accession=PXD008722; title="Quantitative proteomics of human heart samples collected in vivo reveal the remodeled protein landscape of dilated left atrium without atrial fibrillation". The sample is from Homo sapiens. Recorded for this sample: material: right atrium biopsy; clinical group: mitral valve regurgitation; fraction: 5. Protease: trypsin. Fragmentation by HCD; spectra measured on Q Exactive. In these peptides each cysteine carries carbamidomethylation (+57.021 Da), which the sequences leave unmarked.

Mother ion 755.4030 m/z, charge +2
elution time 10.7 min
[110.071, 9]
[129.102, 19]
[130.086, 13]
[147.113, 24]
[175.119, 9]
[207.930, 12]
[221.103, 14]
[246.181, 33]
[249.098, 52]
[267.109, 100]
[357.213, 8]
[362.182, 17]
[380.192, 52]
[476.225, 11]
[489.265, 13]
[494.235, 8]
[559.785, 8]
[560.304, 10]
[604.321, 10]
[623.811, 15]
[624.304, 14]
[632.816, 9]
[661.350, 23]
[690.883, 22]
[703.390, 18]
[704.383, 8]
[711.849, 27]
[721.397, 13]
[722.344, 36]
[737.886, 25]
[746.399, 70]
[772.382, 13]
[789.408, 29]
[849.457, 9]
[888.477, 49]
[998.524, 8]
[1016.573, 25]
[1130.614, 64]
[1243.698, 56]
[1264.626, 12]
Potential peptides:
1. EHLNKVQTANEVK (confidence 99%)
Mods: none | Chemical formula: C64H108N20O22 | Explained intensity: 86% | Bonds covered: 11 of 12 | Protein match: Kinesin-1 heavy chain (KIF5B, P33176) | Location: 686-698 | Species: Homo sapiens | Order not fixed by the main ion series: N10-E11
Peak annotations:
  110.07 immonium H
  129.10 y(1)-H2O
  130.09 y(1)-NH3
  147.11 y(1)
  246.18 y(2)
  249.10 b(2)-H2O
  267.11 b(2)
  357.21 y(3)-H2O
  362.18 b(3)-H2O
  380.19 b(3)
  476.23 b(4)-H2O
  489.27 y(4)
  494.24 b(4)
  559.79 b(10)-NH3 2+
  560.30 y(5)
  604.32 b(5)-H2O
  623.81 b(11)-H2O 2+
  624.30 b(11)-NH3 2+
  632.82 b(11) 2+
  661.35 y(6)
  690.88 y(12) 2+
  703.39 b(6)-H2O
  721.40 b(6)
  746.40 parent-H2O 2+
  772.38 y(7)-NH3
  789.41 y(7)
  849.46 b(7)
  888.48 y(8)
  1016.57 y(9)
  1130.61 y(10)
  1243.70 y(11)
  1264.63 b(11)